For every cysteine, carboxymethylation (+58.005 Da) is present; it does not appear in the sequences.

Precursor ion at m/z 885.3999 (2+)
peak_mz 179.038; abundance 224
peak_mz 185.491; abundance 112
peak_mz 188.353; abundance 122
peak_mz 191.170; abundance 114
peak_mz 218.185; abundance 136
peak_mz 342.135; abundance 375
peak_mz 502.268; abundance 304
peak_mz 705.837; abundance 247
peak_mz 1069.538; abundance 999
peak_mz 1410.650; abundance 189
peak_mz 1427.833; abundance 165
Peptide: SQGSPEDPPSQASPGSNK
Confidence in the match: possible
Matched peaks: 342.14 b_4-H2O, 502.27 y_5, 705.84 y_14^2+, 1069.54 y_11, 1410.65 y_14

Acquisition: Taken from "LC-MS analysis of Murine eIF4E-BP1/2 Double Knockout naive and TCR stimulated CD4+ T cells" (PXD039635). The analysed material came from Mus musculus. Recorded for this sample: material: CD4+ T cells. enzyme=trypsin. Acquisition instrument: Orbitrap Fusion.